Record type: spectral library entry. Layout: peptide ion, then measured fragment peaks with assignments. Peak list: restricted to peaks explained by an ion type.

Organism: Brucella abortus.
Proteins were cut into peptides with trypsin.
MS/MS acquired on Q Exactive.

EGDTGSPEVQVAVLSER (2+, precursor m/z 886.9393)
159.076:25 (a2)
169.060:17 (b2-H2O)
175.119:55 (y1)
185.092:14 (int. SP)
189.087:15 (int. DT-CO)
199.108:16 (int. PE-CO)
217.081:22 (int. DT)
227.103:70 (int. PE)
246.109:18 (int. TGS)
274.104:20 (a3)
284.087:64 (b3-H2O)
302.098:25 (b3)
326.171:27 (int. PEV)
385.137:70 (b4-H2O)
391.194:118 (y3)
403.146:25 (b4)
442.161:15 (b5-H2O)
454.230:24 (int. PEVQ)
460.167:18 (b5)
504.278:133 (y4)
529.190:110 (b6-H2O)
547.200:74 (b6)
603.347:82 (y5)
613.843:76 (y11²⁺)
674.385:207 (y6)
773.454:144 (y7)
901.510:221 (y8)
1000.585:213 (y9)
1129.611:69 (y10)
1226.676:999 (y11)
1269.598:23 (b13)
1313.713:109 (y12)
1370.720:162 (y13)
Probability correct: 0.99

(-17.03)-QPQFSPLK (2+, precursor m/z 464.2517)
120.081:77 (immonium F)
129.103:179 (y1-H2O)
130.087:196 (y1-NH3)
147.113:379 (y1)
157.097:76 (int. SP-CO)
181.098:540 (a2)
183.149:172 (int. PL-CO)
185.092:84 (int. SP)
191.082:216 (b2-H2O)
209.093:591 (b2)
211.145:144 (int. PL)
226.118:36 (int. PQ)
248.139:61 (int. QF-CO)
260.198:183 (y2)
276.135:24 (int. QF)
280.166:30 (int. SPL-H2O)
298.177:89 (int. SPL)
319.142:60 (b3-H2O)
320.125:66 (b3-NH3)
337.151:999 (b3)
351.205:70 (y6-H2O²⁺)
357.250:774 (y3)
426.273:62 (y4-H2O)
444.283:795 (y4)
573.336:72 (y5-H2O)
591.351:355 (y5)
702.387:403 (y6-NH3)
719.406:113 (y6)
Probability correct: 0.99

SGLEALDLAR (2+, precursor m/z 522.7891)
143.118:105 (int. GL-CO)
145.061:74 (b2)
158.092:56 (y1-NH3)
171.113:75 (int. GL)
175.119:228 (y1)
185.128:16 (int. AL)
215.140:101 (int. LE-CO)
230.151:22 (a3)
240.134:32 (b3-H2O)
243.134:116 (int. LE)
246.156:64 (y2)
258.145:189 (b3)
296.162:17 (int. LEA-H2O)
314.170:25 (int. LEA)
359.237:412 (y3)
369.177:24 (b4-H2O)
387.189:56 (b4)
474.267:317 (y4)
514.276:17 (parent-NH3²⁺)
587.353:448 (y5)
658.390:999 (y6)
769.423:177 (y7-H2O)
787.433:876 (y7)
900.510:70 (y8)
Probability correct: 0.99